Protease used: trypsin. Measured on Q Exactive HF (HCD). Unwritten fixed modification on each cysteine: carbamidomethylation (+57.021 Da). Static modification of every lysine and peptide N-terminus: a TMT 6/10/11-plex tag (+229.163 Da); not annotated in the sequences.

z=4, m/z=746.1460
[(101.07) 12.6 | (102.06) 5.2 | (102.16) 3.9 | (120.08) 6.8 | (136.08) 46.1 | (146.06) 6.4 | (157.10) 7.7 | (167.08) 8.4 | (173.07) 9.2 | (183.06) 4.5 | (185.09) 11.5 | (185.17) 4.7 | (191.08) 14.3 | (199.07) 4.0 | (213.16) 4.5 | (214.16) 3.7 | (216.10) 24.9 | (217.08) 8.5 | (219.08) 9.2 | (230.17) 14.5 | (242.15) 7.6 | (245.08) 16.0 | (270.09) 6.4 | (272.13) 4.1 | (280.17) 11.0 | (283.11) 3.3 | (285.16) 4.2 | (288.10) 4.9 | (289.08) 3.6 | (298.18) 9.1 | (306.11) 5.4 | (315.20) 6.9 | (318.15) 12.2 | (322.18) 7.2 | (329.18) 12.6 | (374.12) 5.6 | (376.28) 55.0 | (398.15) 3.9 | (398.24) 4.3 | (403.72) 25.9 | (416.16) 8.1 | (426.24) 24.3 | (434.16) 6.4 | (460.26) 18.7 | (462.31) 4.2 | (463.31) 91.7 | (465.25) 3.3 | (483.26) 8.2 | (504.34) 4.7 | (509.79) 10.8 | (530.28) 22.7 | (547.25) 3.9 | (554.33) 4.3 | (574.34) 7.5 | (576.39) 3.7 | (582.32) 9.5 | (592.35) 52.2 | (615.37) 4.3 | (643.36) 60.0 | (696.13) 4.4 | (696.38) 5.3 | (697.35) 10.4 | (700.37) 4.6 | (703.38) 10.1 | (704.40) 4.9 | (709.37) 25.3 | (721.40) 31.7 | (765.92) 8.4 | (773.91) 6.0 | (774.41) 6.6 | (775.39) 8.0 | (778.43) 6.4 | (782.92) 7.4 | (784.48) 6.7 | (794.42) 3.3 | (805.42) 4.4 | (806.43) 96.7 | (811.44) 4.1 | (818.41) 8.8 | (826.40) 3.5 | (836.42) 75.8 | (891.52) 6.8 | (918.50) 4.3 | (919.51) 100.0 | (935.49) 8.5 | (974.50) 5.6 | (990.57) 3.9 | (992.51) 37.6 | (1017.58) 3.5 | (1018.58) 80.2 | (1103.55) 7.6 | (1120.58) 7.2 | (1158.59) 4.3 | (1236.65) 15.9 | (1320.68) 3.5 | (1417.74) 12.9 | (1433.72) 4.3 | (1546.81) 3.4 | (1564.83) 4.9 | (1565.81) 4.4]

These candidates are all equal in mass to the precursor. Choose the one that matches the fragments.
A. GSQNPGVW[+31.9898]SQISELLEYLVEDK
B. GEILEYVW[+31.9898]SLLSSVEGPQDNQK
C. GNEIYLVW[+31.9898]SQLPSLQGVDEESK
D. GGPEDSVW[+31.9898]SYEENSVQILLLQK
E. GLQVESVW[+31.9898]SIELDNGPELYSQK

C

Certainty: strong, 90%
Interpreted peaks:
376.28 → y1
463.31 → y2
592.35 → y3
721.40 → y4
836.42 → y5
935.49 → y6
992.51 → y7
1120.58 → y8
1320.68 → y10
1417.74 → y11
709.37 → y11^2+
765.92 → y12^2+
530.28 → b3
643.36 → b4
806.43 → b5
919.51 → b6
1018.58 → b7
1236.65 → b8
1564.83 → b11
574.34 → y3-H2O
703.38 → y4-H2O
818.41 → y5-H2O
974.50 → y7-H2O
1103.55 → y8-NH3
700.37 → y11-H2O^2+
1433.72 → b10-H2O
1546.81 → b11-H2O
615.37 → a4
778.43 → a5
891.52 → a6
157.10 → internal GV
167.08 → internal PS-H2O
185.09 → internal PS
185.17 → internal LV-CO
199.07 → internal ES-H2O
213.16 → internal LV
214.16 → internal QL-CO
216.10 → internal SQ
217.08 → internal ES
242.15 → internal QL
245.08 → internal DE
272.13 → internal GVD
280.17 → internal LPS-H2O
285.16 → internal QGV
288.10 → internal W[+31.9898]S-H2O
298.18 → internal LPS
306.11 → internal W[+31.9898]S
318.15 → internal VW[+31.9898]
329.18 → internal SQL
374.12 → internal DEE
398.24 → internal LQGV
426.24 → internal SQLP
483.26 → internal PSLQG
547.25 → internal W[+31.9898]SQL
582.32 → internal PSLQGV
101.07 → imm. Q
102.06 → imm. E
136.08 → imm. Y
230.17 → whole tag